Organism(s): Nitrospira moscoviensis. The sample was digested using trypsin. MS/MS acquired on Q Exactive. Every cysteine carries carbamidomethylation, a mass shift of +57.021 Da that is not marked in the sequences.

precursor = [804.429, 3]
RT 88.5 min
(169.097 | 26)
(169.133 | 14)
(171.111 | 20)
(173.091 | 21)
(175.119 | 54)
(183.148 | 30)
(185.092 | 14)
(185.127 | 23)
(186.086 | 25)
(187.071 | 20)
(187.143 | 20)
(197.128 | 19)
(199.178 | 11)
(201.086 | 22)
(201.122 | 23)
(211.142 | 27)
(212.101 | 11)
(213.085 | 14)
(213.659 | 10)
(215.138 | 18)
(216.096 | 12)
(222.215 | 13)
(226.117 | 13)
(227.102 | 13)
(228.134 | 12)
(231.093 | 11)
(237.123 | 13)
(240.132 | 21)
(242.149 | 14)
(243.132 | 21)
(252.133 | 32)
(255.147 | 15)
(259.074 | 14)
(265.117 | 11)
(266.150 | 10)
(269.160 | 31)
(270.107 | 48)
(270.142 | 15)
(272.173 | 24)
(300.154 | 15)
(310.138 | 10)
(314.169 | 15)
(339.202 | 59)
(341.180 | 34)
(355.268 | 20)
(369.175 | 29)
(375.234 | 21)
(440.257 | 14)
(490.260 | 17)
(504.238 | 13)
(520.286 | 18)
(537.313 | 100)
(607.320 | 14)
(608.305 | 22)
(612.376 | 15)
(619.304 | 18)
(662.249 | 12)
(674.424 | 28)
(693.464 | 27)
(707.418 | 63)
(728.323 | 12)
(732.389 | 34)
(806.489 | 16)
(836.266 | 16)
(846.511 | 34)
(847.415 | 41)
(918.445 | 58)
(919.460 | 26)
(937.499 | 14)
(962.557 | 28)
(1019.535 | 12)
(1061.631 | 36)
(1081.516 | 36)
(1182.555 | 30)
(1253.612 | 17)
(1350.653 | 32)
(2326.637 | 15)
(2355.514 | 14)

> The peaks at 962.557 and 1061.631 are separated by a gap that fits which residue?
Between the peaks lies a gap of 99.074, matching valine (V), for which the residue mass is 99.068.

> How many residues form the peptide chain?
Residue count: 22.

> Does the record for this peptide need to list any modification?
No, none to report.

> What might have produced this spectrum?
KLLPLQPGDVPATYADIEDLSR, 99%

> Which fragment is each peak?
mz,ion
169.13,b3-18^2+
175.12,y1
237.12,y4-17^2+
252.13,internal-PAT-18
270.11,internal-PGD
270.14,internal-PAT
300.15,internal-ADI
339.20,internal-PLQ
355.27,b3
369.18,internal-PGDV
375.23,y3
490.26,y4
608.31,internal-PLQPGD
619.30,y5
693.46,b6
732.39,y6
847.42,y7
918.45,y8
962.56,b9
1061.63,b10
1081.52,y9
1182.56,y10
1253.61,y11
1350.65,y12

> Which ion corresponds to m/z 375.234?
The peak at m/z 375.234 is y3: the last 3 residues (LSR), charge 1+.

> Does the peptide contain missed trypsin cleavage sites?
1, on the C-terminal side of K1.